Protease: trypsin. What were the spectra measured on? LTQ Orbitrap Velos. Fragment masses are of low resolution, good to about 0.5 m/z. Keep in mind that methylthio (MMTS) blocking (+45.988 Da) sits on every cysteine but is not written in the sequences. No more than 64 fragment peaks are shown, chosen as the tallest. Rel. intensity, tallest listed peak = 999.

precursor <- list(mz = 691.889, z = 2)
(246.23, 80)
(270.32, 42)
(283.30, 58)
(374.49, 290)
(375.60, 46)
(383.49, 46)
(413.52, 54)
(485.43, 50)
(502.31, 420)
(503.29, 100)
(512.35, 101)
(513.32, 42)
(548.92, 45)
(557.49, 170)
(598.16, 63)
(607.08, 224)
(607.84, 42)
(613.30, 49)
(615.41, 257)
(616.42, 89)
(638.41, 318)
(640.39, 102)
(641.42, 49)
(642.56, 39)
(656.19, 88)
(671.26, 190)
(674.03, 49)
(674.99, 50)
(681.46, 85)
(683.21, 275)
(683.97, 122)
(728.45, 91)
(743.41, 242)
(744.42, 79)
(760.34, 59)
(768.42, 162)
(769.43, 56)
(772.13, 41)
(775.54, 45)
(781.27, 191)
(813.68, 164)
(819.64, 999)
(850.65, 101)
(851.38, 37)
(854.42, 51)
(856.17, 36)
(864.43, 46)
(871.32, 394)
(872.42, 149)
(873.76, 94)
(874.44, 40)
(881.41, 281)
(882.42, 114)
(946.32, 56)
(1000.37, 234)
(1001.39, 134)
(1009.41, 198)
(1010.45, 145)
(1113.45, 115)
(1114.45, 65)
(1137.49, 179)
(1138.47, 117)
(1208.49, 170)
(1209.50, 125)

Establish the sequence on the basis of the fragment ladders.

The precursor at m/z 691.889 with charge 2+ has a neutral mass of 1381.763 Da.

The y series goes from the C-terminus, and its starting value is water plus a proton (19.018):
y2 246.23: +227.21 = tentatively A + R, or K/Q + V, or L/I + N, order unknown
y4 502.31: +256.08 = tentatively K/Q + K/Q
y5 615.41: +113.10 = L/I
y6 743.41: +128.00 = K/Q
y7 871.32: +127.91 = K/Q
y8 1000.37: +129.05 = E
y9 1113.45: +113.08 = L/I
Interval from the last y ion to the full peptide (MH+): 269.32 = tentatively L/I + R, order unknown

b ions: N-terminus first, starting mass one proton (1.007):
b ion 270.32: +269.31 = tentatively L/I + R, order unknown
b ion 512.35: +242.03 = tentatively E + L/I, or K/Q + N, order unknown
b ion 640.39: +128.04 = K/Q
b ion 768.42: +128.03 = K/Q
b ion 881.41: +112.99 = L/I
b ion 1009.41: +128.00 = K/Q
b ion 1137.49: +128.08 = K/Q
b ion 1208.49: +71.00 = A
Remainder from the last b ion to MH+ minus water: 156.27 = R

Sequence with mass gaps: [gap 269.31]LE(K/Q)(K/Q)L(K/Q)(K/Q)AR. L = Leu or Ile.

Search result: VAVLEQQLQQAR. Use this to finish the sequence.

Gap 269.31 -> VAV (269.174)
Calculated mass 1381.768 Da; observed 1381.763 Da.

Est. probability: 0.99
Annotation:
mz,ion
502.31,y4
871.32,y7
881.41,b8
615.41,y5
743.41,y6
1000.37,y8
607.08,y10^2
1009.41,b9
1137.49,b10
557.49,y9^2
1208.49,b11
768.42,b7
872.42,y7 iso1
1010.45,b9 iso1
1001.39,y8 iso1
1209.50,b11 iso1
1138.47,b10 iso1
1113.45,y9
882.42,b8 iso1
640.39,b6
512.35,b5
503.29,y4 iso1
616.42,y5 iso1
246.23,y2
744.42,y6 iso1
1114.45,y9 iso1
769.43,b7 iso1
854.42,y7-NH3
641.42,b6 iso1
864.43,b8-NH3
270.32,b3
513.32,b5 iso1